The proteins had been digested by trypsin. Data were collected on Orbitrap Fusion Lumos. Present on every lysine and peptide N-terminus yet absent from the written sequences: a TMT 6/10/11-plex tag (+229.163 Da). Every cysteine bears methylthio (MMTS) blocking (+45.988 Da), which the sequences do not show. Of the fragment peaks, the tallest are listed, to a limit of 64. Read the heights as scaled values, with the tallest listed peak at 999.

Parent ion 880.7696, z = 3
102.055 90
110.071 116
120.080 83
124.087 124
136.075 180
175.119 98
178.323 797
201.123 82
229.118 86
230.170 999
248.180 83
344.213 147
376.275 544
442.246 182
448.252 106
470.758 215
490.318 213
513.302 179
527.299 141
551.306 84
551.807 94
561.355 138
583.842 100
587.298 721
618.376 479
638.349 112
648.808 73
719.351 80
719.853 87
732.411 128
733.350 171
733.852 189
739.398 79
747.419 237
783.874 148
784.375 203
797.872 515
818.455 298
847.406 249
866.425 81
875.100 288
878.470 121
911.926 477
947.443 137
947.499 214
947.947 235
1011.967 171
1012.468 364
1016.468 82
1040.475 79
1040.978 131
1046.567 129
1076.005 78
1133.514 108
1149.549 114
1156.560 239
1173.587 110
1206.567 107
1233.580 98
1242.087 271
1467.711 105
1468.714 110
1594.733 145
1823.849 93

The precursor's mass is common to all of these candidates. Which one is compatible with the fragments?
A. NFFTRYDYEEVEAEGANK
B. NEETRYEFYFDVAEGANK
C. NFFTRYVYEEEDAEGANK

A.

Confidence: confident
Assigned peaks: {"E immonium": 102.055, "F immonium": 120.080, "Y immonium": 136.075, "internal-EV-28": 201.123, "internal-EV": 229.118, "cleaved tag": 230.170, "b1": 344.213, "y1": 376.275, "b5^2": 448.252, "y2": 490.318, "y3": 561.355, "b7^2": 587.298, "y4": 618.376, "b3": 638.349, "b9^2": 733.350, "b9^2 iso1": 733.852, "b4": 739.398, "y5": 747.419, "b10^2": 797.872, "y6": 818.455, "b11^2": 847.406, "precursor-17^3": 875.100, "b5-17": 878.470, "b12^2": 911.926, "b13^2": 947.443, "y7": 947.499, "b13^2 iso1": 947.947, "b14^2": 1011.967, "b14^2 iso1": 1012.468, "b15^2": 1040.475, "b15^2 iso1": 1040.978, "y8": 1046.567, "b16^2": 1076.005, "b7-17": 1156.560, "b7": 1173.587, "y11": 1467.711, "y11 iso1": 1468.714, "b10": 1594.733}